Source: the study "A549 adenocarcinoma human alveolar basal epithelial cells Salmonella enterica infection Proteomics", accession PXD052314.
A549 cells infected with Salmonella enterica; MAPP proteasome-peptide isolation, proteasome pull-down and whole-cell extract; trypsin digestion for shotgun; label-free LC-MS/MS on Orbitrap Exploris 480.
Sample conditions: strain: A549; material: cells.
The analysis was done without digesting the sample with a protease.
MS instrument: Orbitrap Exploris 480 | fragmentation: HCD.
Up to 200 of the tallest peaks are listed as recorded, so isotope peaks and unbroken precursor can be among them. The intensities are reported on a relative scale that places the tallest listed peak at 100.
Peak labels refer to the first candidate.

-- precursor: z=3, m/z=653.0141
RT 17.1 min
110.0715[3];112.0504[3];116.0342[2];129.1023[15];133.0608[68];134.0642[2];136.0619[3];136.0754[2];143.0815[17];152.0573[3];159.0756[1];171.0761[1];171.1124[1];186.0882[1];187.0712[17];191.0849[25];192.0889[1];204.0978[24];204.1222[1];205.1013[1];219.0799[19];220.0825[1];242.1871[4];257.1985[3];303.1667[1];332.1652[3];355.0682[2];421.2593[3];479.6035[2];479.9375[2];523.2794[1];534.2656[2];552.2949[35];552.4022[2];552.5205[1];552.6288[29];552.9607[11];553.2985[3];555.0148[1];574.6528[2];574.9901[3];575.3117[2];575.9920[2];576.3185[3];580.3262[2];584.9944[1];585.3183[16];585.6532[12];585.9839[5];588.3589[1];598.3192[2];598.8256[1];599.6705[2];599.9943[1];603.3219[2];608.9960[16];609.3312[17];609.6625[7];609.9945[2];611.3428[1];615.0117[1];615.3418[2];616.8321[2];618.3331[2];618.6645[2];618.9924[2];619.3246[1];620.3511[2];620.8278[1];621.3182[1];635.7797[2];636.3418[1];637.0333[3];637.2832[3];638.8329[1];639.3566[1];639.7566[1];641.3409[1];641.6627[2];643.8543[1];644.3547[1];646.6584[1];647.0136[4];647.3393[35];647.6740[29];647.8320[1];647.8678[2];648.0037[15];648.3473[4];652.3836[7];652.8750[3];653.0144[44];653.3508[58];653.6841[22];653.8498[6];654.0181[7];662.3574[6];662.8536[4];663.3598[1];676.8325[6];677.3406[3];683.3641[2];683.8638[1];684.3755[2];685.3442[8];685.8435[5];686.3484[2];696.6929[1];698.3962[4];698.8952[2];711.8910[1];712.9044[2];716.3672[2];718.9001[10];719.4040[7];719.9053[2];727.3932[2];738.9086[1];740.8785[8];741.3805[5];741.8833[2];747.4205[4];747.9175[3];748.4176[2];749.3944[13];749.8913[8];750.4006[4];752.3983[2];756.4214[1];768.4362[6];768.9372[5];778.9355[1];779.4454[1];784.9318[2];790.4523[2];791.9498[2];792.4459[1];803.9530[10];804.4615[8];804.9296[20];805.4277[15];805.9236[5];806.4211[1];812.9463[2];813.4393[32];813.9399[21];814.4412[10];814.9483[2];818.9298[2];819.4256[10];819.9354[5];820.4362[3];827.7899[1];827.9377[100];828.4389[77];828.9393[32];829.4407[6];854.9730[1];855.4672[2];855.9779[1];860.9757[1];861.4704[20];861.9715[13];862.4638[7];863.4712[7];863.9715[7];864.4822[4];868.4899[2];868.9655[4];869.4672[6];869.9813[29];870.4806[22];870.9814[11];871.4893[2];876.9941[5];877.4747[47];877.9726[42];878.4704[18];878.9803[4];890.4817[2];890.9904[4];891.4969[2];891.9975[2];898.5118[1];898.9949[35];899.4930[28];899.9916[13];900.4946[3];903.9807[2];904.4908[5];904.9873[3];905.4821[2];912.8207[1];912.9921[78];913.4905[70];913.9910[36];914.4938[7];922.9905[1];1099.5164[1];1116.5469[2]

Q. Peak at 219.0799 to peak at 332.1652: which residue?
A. The two peaks differ by 113.0853; this matches leucine or isoleucine (L/I), residue mass 113.0841.

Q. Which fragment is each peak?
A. y1 +N (133.06), y2 +A (204.10), y3 +V (303.17), y13++ (685.34), y14++ +K (749.39), y15++ +K (813.44), y16++ +I (869.98), y16+++ (580.33), b2 +SM (219.08), b3 +I (332.17), b5 +KK (588.36), b7++ +PR (421.26), b12++ (698.40), b15++ +GSD (827.94), b16++ +V (877.47), b17++ +A (912.99), y1-NH3 (116.03), y2-H2O (186.09), y2-NH3 (187.07), y13-NH3++ (676.83), y14-NH3++ (740.88), y15-NH3++ (804.93), y16-H2O++ (860.98), y16-NH3++ (861.47), b15-H2O++ (818.93), b15-NH3++ (819.43), b16-NH3++ (868.97), b17-H2O++ (903.98), a2 (191.08), prec-H2O+++ (647.01), prec-NH3+++ (647.34), prec+++ (653.01), internal-VA (171.11), internal-IK (242.19), internal-KK (257.20), y1 M+1 (134.06), a2 M+1 (192.09), y2 M+1 (205.10), b2 M+1 (220.08), prec-NH3+++ M+1 (647.67), prec-NH3+++ M+2 (648.00), prec+++ M+1 (653.35), prec+++ M+2 (653.68), prec+++ M+3 (654.02), y13++ M+1 (685.84), y13++ M+2 (686.35), b12++ M+1 (698.90), y14-NH3++ M+1 (741.38), y14-NH3++ M+2 (741.88), y14++ M+1 (749.89), y15-NH3++ M+1 (805.43), y15-NH3++ M+2 (805.92), y15-NH3++ M+3 (806.42), y15++ M+1 (813.94), y15++ M+2 (814.44), y15++ M+3 (814.95), b15++ M+1 (828.44), b15++ M+2 (828.94), b15++ M+3 (829.44), y16-NH3++ M+1 (861.97), b16-NH3++ M+1 (869.47), y16++ M+1 (870.48), y16++ M+2 (870.98), y16++ M+3 (871.49), b16++ M+1 (877.97), b16++ M+2 (878.47), b17++ M+1 (913.49), b17++ M+2 (913.99), b17++ M+3 (914.49)

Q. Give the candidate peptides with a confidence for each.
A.
- SMIKKPRPTRAEGSDVAN, probability 99%